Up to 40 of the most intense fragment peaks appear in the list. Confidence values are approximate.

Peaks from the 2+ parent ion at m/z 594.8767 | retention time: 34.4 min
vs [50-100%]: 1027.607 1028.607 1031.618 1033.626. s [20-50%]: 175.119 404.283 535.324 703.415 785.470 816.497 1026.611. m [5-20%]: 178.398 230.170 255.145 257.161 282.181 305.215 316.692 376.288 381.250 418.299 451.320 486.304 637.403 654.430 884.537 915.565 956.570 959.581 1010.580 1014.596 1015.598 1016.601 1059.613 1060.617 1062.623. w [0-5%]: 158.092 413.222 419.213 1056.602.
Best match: [TMTpro]-VMPAIVVR 0.99
Modifications: a TMTpro tag on the N-terminus | Elemental formula: C48[13C]7H98N12[15N]2O12S | Precursor error: +0.3 ppm | Bonds covered: 6 of 7 | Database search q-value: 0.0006 | Protein match: Large ribosomal subunit protein uL14A (RPL23A, P0CX41) | Residues: 73-80 | Organism: Saccharomyces cerevisiae
Peak annotations: y1 175.119, y6 654.430, y7 785.470, b1 404.283, b2 535.324, b4 703.415, b5 816.497, b6 915.565, y1-NH3 158.092, y2-NH3 257.161, y6-NH3 637.403, a1 376.288, int(PAI) 282.181, int(PAIV) 381.250, int(MPAI) 413.222, whole tag 305.215

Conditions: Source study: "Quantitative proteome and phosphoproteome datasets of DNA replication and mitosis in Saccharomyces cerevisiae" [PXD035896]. Species sampled: Saccharomyces cerevisiae. Cells harvested by centrifugation, rinsed with 20% TCA, digested, TMT-labelled and multiplexed; proteome and phosphopeptide-enriched fractions analysed on Orbitrap Fusion Lumos and Orbitrap Eclipse. Recorded for this sample: strain: W303; material: cells; genotype: wild type; medium: YEPD (yeast extract, peptone, glucose); method: TMT isobaric labelling. Digested with trypsin. Fragment ions were generated by HCD.